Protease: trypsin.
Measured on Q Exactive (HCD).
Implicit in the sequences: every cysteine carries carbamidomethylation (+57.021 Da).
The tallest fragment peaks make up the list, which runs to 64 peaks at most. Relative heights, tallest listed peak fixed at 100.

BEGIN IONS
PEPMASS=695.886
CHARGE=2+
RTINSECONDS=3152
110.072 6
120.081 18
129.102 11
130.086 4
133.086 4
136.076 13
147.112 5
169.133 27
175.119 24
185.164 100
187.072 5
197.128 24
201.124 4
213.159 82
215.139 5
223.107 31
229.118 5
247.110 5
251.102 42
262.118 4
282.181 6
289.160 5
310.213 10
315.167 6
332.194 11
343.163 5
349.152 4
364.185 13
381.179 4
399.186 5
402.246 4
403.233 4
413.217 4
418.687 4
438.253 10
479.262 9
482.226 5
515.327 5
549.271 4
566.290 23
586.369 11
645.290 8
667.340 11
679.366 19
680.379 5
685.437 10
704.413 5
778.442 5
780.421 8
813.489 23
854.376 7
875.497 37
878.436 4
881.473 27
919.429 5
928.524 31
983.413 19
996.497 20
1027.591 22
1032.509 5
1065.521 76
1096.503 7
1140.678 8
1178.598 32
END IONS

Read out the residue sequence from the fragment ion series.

Neutral mass 1389.757 Da (precursor m/z 695.886, 2+).

y series, C-terminal residue first, counted from water plus a proton (19.018):
y1 175.119: +156.101 = R
y(n) 289.160: +114.041 = possibly N, or G + G
y(n) 402.246: +113.086 = L/I
y(n) 515.327: +113.081 = L/I
y(n) 586.369: +71.042 = A
y(n) 685.437: +99.068 = V
y(n) 813.489: +128.052 = perhaps Q, or A + G (order unknown)
y(n) 928.524: +115.035 = D
y(n) 1027.591: +99.067 = V
y(n) 1140.678: +113.087 = L/I
Step from the last y ion to MH+: 250.09 = perhaps S + Y (order unknown)

The b-ion series, read from the N-terminus, with a start of 1.007 (one proton):
b2 251.102: +250.095 = perhaps S + Y (order unknown)
b3 364.185: +113.083 = L/I

These singly charged ions give only part of the sequence: <250.095>LVD<128.052>VALL<114.041>R. L is written for L/I.

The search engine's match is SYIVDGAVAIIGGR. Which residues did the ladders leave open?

250.095: SY, 250.095 by calculation
128.052: GA, 128.059 by calculation
114.041: GG, 114.043 by calculation
Peptide mass: 1389.762 Da (calculated).

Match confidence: 99%
Labelled peaks: y1 = 175.119; y3 = 289.160; y4 = 402.246; y5 = 515.327; y6 = 586.369; y7 = 685.437; y9 = 813.489; y10 = 928.524; y11 = 1027.591; y12 = 1140.678; b2 = 251.102; b3 = 364.185; a2 = 223.107; internal VDGA = 343.163; imm. Y = 136.076